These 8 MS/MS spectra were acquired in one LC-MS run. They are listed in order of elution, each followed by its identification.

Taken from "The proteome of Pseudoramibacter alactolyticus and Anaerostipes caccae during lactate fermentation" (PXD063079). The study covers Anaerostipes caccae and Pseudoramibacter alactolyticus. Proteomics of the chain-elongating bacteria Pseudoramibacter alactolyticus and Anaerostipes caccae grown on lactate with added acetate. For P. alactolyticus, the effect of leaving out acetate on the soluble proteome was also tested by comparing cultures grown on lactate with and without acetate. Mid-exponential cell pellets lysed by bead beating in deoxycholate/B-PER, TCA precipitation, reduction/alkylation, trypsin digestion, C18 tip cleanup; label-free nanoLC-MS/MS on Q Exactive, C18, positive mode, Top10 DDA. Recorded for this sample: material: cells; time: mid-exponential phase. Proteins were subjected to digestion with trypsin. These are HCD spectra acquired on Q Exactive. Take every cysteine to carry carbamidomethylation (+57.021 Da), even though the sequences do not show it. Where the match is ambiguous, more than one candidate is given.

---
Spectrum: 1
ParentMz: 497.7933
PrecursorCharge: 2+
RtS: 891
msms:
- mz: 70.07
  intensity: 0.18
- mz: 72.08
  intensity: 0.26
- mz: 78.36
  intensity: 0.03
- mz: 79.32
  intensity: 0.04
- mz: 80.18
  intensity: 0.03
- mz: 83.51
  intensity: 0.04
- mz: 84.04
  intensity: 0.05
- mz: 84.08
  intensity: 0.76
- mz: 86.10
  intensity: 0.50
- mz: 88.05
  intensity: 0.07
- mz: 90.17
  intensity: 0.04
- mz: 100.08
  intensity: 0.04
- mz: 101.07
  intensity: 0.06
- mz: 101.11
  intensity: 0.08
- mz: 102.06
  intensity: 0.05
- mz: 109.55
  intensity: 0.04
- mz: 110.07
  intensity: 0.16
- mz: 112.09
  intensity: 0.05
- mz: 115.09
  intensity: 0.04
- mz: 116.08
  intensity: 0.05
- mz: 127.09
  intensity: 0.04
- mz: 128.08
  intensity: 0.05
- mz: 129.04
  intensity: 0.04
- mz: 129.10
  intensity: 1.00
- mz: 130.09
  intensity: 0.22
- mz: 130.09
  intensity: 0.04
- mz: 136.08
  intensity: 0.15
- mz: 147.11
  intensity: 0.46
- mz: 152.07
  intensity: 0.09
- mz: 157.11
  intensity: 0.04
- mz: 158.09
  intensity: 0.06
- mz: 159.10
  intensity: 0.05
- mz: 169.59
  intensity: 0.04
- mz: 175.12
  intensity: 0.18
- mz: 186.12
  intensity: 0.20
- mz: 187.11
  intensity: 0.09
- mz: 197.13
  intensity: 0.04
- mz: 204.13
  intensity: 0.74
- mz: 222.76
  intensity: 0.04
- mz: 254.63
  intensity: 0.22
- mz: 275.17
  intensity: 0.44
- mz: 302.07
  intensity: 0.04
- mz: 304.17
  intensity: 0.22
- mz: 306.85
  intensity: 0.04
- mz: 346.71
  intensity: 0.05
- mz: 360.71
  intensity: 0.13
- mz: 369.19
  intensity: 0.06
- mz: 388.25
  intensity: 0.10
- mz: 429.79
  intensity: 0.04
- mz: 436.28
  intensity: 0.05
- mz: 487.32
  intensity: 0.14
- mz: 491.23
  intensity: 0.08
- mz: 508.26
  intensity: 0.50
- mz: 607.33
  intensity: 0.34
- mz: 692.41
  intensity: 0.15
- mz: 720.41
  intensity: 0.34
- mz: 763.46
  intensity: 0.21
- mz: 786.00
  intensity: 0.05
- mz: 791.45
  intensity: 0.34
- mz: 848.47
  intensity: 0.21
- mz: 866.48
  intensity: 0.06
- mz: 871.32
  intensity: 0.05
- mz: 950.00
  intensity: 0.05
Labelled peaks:
72.08	immonium V
84.08	immonium K-NH3
86.10	immonium L/I
101.11	immonium K
110.07	immonium H
112.09	immonium R-NH3
129.10	y1-H2O
130.09	y1-NH3
147.11	y1
186.12	y2-H2O
187.11	y2-NH3
204.13	y2
254.63	b4++
275.17	y3
304.17	b5++
360.71	b6++
388.25	y4
487.32	y5
491.23	b4-NH3
508.26	b4
607.33	b5
720.41	b6
763.46	a7
791.45	b7
848.47	b8
Plausible peptides: {"RVHDVLAGK": "very high"}
Cleavages seen: 5 of 8
Neutral mass: 993.572 Da
Stretches of unproven order: R1-D4

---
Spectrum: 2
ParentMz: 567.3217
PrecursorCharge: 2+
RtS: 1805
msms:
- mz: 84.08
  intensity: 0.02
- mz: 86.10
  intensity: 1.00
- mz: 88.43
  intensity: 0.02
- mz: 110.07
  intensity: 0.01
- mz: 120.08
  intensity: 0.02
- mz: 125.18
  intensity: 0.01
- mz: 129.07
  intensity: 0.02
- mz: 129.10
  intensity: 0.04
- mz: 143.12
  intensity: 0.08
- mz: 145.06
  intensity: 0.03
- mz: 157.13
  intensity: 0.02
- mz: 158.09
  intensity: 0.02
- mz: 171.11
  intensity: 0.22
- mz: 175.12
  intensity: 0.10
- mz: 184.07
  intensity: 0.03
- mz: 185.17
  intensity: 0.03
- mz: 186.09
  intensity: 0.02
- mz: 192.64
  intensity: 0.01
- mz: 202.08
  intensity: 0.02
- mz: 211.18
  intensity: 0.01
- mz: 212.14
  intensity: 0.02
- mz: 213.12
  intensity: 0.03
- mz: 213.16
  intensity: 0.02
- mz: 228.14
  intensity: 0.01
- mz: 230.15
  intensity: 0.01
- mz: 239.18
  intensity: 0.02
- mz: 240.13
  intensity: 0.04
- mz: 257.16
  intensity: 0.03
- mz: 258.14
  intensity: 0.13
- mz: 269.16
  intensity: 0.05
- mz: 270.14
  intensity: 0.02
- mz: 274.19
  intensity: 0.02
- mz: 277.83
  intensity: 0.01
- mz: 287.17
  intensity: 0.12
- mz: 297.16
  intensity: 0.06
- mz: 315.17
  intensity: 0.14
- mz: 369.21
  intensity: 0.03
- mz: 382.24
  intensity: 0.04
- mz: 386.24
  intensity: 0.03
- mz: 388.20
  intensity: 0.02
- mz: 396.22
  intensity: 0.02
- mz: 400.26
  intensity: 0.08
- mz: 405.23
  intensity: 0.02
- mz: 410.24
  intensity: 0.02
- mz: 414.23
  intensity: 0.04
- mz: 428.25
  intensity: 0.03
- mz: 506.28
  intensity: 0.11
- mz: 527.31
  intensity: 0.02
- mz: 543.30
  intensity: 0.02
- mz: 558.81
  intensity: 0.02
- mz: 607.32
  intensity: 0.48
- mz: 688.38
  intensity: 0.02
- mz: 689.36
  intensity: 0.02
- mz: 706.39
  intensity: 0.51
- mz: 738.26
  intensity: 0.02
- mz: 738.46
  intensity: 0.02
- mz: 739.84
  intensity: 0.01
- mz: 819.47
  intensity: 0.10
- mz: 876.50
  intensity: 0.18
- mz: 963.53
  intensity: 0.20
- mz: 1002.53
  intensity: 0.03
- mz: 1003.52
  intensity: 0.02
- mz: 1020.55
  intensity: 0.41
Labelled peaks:
86.10	immonium L/I
143.12	a2
145.06	internal GS
158.09	y1-NH3
171.11	b2
175.12	y1
184.07	internal GSG-H2O
185.17	internal LV-CO
202.08	internal GSG
213.16	internal LV
230.15	a3
240.13	b3-H2O
257.16	y2-NH3
258.14	b3
274.19	y2
287.17	a4
297.16	b4-H2O
315.17	b4
388.20	y3-NH3
400.26	a5
405.23	y3
410.24	y7++
428.25	b5
506.28	y4
607.32	y5
688.38	y6-H2O
689.36	y6-NH3
706.39	y6
819.47	y7
876.50	y8
963.53	y9
1002.53	y10-H2O
1003.52	y10-NH3
1020.55	y10
Plausible peptides: {"IGSGLVTTMVR": "very high"}
Cleavages seen: 10 of 10
Neutral mass: 1132.629 Da
Stretches of unproven order: none

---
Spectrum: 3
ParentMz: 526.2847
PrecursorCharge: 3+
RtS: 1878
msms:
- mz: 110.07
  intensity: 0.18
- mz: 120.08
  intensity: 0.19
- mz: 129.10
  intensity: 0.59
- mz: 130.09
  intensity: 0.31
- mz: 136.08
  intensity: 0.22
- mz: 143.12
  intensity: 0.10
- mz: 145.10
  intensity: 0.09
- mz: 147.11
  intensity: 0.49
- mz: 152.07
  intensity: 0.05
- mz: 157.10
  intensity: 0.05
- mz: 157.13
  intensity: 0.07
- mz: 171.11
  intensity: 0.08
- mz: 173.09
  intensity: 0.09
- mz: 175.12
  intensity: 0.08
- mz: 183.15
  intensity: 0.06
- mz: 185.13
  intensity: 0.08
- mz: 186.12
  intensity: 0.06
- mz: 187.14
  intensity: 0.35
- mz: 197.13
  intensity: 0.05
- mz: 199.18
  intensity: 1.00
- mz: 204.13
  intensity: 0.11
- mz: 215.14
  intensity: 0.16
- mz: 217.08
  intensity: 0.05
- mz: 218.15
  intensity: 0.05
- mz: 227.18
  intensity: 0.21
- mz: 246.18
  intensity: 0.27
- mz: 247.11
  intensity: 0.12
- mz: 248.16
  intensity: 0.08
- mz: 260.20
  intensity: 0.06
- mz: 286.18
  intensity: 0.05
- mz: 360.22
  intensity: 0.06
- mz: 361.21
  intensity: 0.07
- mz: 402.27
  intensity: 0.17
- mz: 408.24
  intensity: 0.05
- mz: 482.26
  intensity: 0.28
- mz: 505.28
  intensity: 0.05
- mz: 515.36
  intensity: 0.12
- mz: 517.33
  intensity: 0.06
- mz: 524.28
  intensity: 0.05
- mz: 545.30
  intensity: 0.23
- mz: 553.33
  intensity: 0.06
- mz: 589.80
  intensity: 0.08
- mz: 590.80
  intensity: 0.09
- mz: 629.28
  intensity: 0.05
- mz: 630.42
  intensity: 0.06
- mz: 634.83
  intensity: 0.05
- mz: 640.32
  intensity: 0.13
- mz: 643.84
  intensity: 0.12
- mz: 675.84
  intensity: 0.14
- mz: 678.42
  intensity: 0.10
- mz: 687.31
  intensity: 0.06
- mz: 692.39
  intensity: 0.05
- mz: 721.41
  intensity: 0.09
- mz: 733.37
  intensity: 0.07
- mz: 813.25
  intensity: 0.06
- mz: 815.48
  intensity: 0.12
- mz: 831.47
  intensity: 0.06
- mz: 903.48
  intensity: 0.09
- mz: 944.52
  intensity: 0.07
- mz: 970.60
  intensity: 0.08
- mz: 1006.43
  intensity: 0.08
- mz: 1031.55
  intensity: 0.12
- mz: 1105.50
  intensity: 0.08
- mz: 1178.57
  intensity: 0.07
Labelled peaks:
110.07	immonium H
129.10	y1-H2O
130.09	y1-NH3
136.08	immonium Y
143.12	internal IG-CO
145.10	internal AT-CO
147.11	y1
157.10	internal GV
157.13	internal IA-CO
171.11	internal IG
173.09	internal AT
185.13	internal IA
199.18	a2
217.08	internal SE
227.18	b2
246.18	y2
286.18	internal IAT
402.27	y4
515.36	y5
589.80	y10++
640.32	y11++
643.84	y12-CH4SO++
675.84	y12++
678.42	y6
815.48	y7
944.52	y8
1031.55	y9
Plausible peptides: {"IIATM(+15.99)SEHYIGVVK": "very high"}
Cleavages seen: 11 of 13
Neutral mass: 1575.832 Da
Stretches of unproven order: G11-V12

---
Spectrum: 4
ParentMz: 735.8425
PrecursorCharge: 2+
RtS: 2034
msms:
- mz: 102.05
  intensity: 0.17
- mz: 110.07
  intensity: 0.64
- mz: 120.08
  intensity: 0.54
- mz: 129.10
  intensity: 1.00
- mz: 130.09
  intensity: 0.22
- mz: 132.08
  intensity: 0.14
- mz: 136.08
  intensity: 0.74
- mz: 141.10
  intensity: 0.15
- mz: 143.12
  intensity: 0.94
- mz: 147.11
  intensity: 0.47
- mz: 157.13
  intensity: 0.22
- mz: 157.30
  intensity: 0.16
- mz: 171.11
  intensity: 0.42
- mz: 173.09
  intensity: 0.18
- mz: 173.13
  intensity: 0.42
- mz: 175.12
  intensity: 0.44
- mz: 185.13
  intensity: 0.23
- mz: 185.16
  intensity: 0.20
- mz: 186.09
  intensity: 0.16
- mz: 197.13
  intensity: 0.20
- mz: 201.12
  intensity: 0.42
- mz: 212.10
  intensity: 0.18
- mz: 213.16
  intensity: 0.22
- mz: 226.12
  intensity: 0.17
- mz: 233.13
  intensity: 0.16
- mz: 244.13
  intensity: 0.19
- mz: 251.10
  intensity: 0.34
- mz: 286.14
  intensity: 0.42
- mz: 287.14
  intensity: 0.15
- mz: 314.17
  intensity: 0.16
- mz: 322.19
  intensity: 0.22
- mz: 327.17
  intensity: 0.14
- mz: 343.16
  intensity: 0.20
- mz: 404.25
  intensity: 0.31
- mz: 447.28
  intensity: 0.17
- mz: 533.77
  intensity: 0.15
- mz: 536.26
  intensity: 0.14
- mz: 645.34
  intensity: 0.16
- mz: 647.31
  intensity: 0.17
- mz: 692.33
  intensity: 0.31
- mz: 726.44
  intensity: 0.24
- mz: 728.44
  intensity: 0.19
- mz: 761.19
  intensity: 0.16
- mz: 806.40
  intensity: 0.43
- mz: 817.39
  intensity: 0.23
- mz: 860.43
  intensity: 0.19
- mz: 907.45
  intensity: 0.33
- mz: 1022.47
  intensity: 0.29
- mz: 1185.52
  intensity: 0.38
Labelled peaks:
102.05	immonium E
129.10	y1-H2O
130.09	y1-NH3
136.08	immonium Y
143.12	a2
147.11	y1
171.11	b2
286.14	b3
404.25	y4
806.40	y7
907.45	y8
1022.47	y9
1185.52	y10
Plausible peptides: {"GLDYDTCLEGSLK": "very high"}
Cleavages seen: 7 of 12
Neutral mass: 1469.670 Da
Stretches of unproven order: G1-L2, C7-E9, G10-L12

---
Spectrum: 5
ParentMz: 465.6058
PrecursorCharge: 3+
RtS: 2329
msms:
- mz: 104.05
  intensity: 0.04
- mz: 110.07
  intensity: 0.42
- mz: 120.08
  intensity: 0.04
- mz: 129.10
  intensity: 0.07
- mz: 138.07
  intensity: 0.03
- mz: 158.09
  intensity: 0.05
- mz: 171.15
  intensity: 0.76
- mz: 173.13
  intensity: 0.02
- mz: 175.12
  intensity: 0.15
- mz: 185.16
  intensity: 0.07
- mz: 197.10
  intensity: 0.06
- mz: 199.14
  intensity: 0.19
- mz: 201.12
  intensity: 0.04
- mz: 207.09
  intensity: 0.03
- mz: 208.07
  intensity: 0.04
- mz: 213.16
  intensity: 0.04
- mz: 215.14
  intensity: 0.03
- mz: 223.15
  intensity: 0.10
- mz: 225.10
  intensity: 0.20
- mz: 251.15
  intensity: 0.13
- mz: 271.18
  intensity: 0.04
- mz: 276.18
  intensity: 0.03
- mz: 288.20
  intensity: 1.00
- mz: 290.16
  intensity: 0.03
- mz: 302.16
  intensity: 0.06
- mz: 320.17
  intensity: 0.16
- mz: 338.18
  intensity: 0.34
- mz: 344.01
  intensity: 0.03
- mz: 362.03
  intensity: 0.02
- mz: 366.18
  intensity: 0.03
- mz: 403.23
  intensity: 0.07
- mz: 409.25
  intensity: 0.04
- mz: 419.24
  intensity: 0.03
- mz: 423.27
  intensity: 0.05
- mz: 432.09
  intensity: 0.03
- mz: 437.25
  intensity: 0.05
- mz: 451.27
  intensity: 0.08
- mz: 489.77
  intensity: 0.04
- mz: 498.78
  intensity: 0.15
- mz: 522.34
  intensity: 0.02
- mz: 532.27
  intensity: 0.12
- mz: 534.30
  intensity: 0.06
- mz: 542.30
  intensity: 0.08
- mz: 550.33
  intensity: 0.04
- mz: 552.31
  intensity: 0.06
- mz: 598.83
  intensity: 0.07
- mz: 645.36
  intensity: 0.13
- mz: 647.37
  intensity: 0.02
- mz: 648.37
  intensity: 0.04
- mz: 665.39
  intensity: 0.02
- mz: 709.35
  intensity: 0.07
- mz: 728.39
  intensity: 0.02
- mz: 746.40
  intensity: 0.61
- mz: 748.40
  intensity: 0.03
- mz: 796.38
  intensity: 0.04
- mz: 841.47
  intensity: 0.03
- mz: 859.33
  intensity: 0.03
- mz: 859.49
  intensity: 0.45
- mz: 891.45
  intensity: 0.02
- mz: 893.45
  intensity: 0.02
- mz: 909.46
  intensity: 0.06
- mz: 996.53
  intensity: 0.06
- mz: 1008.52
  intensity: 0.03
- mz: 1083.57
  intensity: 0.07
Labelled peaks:
110.07	immonium H
158.09	y1-NH3
171.15	a2
173.13	internal LS-CO
175.12	y1
185.16	internal VL-CO
197.10	internal SH-CO
199.14	b2
201.12	internal LS
207.09	internal SH-H2O
213.16	internal VL
215.14	internal LT
223.15	internal HL-CO
225.10	internal SH
251.15	internal HL
271.18	y2-NH3
288.20	y2
320.17	internal LSH-H2O
338.18	internal LSH
403.23	y3
437.25	internal VLSH
451.27	internal LSHL
489.77	y8-H2O++
498.78	y8++
532.27	y4
542.30	y9++
598.83	y10++
645.36	y5
648.37	y11++
728.39	y6-H2O
746.40	y6
841.47	y7-H2O
859.49	y7
1083.57	y9
Plausible peptides: {"VVLSHLTLEDLR": "very high"}
Cleavages seen: 11 of 11
Neutral mass: 1393.796 Da
Stretches of unproven order: none

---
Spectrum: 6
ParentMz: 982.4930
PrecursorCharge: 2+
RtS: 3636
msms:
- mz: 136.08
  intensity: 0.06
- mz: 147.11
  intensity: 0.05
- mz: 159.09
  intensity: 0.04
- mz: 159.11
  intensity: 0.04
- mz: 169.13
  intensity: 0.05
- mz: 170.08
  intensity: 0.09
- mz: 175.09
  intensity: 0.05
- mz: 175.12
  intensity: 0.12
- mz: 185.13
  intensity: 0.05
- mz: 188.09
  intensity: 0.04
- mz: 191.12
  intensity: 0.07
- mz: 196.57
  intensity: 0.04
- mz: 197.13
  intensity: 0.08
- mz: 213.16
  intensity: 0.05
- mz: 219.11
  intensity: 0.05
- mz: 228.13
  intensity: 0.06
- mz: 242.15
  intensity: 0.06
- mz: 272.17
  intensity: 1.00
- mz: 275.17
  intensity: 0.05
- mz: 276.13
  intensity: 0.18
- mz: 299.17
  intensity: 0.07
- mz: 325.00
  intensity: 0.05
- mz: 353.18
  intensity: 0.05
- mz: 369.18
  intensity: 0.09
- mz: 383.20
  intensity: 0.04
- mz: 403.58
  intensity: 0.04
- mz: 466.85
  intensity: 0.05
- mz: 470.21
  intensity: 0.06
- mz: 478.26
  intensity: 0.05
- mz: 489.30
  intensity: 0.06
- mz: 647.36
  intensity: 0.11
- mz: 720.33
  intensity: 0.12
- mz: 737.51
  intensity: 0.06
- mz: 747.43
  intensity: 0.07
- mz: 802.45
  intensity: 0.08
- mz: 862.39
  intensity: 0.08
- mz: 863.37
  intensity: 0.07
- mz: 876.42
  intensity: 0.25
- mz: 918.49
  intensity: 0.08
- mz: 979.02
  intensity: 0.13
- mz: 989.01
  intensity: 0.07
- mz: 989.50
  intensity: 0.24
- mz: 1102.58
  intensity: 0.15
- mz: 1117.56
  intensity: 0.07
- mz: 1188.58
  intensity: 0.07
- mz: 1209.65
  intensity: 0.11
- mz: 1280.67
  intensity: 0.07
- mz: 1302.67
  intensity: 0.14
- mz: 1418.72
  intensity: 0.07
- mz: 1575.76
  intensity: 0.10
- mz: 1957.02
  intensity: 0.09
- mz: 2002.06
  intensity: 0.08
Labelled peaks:
175.12	y1
191.12	a2
219.11	b2
228.13	internal GLG
272.17	y2
276.13	b3
720.33	y6
862.39	b9
876.42	y8
989.50	y9
1102.58	y10
1302.67	y12
1575.76	y15
Plausible peptides: {"AFGLGTDAEILGVFGEDPR": "very high"}
Cleavages seen: 10 of 18
Neutral mass: 1962.971 Da
Stretches of unproven order: A1-F2, G5-D7, A8-E9, G12-V13, F14-D17

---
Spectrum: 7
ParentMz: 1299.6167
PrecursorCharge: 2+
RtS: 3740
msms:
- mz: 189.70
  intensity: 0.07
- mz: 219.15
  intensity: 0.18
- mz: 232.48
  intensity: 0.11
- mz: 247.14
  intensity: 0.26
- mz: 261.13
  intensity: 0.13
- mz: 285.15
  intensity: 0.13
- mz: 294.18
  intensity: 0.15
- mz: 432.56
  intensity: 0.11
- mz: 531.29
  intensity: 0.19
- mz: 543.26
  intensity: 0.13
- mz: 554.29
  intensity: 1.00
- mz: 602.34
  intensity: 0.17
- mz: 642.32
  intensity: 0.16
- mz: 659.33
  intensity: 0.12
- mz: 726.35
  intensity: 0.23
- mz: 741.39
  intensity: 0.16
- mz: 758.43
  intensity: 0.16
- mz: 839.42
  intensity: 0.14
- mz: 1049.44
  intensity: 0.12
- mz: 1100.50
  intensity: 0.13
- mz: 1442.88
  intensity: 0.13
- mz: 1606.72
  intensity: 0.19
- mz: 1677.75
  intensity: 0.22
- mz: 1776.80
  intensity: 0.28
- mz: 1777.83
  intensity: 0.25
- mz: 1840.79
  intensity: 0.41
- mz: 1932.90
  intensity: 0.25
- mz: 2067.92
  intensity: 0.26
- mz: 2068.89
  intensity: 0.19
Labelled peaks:
219.15	a2
247.14	b2
261.13	internal M(+15.99)I
285.15	internal VNA
294.18	y2
531.29	b5
554.29	y4
602.34	b6
642.32	b7-NH3
726.35	y6
741.39	b8-NH3
758.43	b8
839.42	y7
1100.50	y9
1606.72	y13
1677.75	y14
1776.80	y15-CH4SO
1840.79	y15
1932.90	y17-CH4SO
2067.92	y18
Plausible peptides: {"FVVNAAGVYADDIYNM(+15.99)IGDPYFK": "very high"}
Cleavages seen: 11 of 22
Neutral mass: 2597.219 Da
Stretches of unproven order: F1-V2, V3-A5, G7-V8, D11-Y14, N15-M16, G18-D19, P20-Y21, F22-K23

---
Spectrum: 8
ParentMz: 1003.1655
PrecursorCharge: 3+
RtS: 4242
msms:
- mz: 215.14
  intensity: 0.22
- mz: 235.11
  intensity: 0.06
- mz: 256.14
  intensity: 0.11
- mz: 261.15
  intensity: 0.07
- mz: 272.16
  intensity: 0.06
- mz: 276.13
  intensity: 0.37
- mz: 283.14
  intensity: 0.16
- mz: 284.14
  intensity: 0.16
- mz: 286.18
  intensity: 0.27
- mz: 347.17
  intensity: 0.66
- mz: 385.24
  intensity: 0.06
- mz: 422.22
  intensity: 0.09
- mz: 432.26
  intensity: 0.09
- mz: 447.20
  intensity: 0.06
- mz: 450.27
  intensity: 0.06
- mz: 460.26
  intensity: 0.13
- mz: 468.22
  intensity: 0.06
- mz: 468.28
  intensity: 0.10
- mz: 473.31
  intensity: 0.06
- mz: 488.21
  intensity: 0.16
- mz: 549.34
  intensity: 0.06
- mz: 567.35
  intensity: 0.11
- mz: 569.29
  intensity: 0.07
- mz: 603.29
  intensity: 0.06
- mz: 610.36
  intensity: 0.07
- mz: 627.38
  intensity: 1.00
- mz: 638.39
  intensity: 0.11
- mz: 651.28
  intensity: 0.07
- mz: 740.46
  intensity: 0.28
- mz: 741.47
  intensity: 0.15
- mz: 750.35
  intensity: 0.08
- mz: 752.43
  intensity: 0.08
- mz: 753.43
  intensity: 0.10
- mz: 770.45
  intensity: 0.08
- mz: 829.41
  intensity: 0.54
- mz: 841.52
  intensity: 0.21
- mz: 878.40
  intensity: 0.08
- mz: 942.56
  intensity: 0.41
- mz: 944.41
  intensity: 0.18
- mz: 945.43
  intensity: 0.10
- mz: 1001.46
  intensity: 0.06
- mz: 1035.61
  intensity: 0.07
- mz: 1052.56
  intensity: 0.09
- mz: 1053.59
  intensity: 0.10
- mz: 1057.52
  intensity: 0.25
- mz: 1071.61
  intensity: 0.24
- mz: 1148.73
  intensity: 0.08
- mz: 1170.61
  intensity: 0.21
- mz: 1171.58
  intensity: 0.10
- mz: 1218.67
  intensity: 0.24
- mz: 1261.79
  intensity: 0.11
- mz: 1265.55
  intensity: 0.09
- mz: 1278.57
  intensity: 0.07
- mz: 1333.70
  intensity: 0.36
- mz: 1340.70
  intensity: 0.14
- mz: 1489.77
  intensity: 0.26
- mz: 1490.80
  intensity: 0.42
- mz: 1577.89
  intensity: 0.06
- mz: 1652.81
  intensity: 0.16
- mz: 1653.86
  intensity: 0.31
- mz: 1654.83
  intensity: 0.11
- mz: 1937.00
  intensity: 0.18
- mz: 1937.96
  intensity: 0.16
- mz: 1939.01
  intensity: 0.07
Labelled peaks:
272.16	internal TGL
276.13	b2
347.17	b3
385.24	internal TGLI
422.22	y4
432.26	a4
460.26	b4
488.21	internal PGFAD
569.29	y5
651.28	internal PGFADY
829.41	y7
1057.52	y9
1170.61	y10
1340.70	y12
1652.81	y15-H2O
Plausible peptides: {"FQAIPGFADYVQDNTGLILDPYFSSTK": "high"}
Cleavages seen: 9 of 26
Neutral mass: 3006.475 Da
Stretches of unproven order: F1-Q2, P5-T15, G16-L17, L19-D20, P21-Y22, S24-K27